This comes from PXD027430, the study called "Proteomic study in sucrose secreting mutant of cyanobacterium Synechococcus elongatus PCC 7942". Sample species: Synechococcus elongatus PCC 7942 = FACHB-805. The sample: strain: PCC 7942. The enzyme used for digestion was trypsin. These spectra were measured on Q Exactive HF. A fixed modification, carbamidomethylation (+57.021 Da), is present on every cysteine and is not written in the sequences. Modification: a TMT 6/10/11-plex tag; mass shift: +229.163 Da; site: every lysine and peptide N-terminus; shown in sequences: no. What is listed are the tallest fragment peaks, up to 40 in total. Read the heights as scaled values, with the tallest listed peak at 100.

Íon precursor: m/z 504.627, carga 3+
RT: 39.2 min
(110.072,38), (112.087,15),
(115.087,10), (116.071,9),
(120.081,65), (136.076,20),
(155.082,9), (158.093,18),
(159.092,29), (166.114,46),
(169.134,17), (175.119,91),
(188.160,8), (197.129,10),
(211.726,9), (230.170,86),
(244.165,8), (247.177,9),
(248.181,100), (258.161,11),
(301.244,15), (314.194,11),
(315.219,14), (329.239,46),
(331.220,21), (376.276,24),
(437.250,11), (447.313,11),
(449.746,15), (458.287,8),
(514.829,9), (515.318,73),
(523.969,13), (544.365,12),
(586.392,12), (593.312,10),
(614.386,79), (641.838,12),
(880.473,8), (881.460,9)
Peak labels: 175.119 [y1 +R], 331.220 [y2 +R], 166.114 [y2(2+)], 449.746 [y8(2+)], 329.239 [b1 +V], 515.318 [b2 +W], 614.386 [b3 +V], 158.093 [y1-NH3], 314.194 [y2-NH3], 880.473 [y8-H2O], 881.460 [y8-NH3], 301.244 [a1], 586.392 [a3], 169.134 [internal VP-CO], 197.129 [internal VP], 112.087 [imm. R-NH3], 159.092 [imm. W], 230.170 [intact tag]
Leading candidate: VWVPVQAGDRR
Certainty: almost certain, 99%
Mods: only the fixed ones
Formula: C65[13C]4H111N20[15N]O17
Explained intensity: 59%
Bonds covered: 5 of 10
Order taken from the database: P4-D9